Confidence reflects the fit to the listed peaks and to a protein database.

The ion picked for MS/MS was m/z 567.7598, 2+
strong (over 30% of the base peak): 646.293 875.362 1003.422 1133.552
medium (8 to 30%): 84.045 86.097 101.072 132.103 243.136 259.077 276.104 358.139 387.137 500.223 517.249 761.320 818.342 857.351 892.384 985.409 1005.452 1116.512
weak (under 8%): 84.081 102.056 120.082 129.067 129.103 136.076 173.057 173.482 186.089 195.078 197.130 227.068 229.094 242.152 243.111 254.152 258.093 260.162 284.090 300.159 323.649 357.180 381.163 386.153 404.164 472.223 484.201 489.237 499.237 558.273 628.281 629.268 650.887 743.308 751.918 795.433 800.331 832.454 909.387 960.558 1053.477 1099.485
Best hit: QM[+15.9949]QLEDGGQL (prob. 99%)
Chemical formula: C45H75N13O19S
Monoisotopic mass: 1133.5023 Da
Protein match: Ribosome biogenesis protein SLX9 homolog (SLX9, Q9NSI2)
Protein's organism: Homo sapiens
Order not shown by the fragments: Q1-M2
Assigned peaks:
132.103	y1
260.162	y2
489.237	y5
276.104	b2
404.164	b3
517.249	b4
646.293	b5
761.320	b6
818.342	b7
875.362	b8
1003.422	b9
242.152	y2-H2O
243.136	y2-NH3
300.159	y3-NH3
357.180	y4-NH3
258.093	b2-H2O
259.077	b2-NH3
386.153	b3-H2O
387.137	b3-NH3
499.237	b4-H2O
500.223	b4-NH3
628.281	b5-H2O
629.268	b5-NH3
743.308	b6-H2O
800.331	b7-H2O
857.351	b8-H2O
985.409	b9-H2O
101.072	a1
173.057	int(DG)
186.089	int(GQ)
243.111	int(GGQ)
358.139	int(DGGQ)
84.045	immonium E-H2O
86.097	immonium L/I
102.056	immonium E

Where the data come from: Species sampled: Homo sapiens. Experimental condition: run type: fraction series; strain: SK-N-MC expressing HLA-A*02:01; material: cells; health: Ewing sarcoma; treatment: untreated; extract: HLA class I peptides (bb7.2 immunoprecipitation); fraction: 7. There was no protease digestion in this experiment. The instrument was Orbitrap Fusion.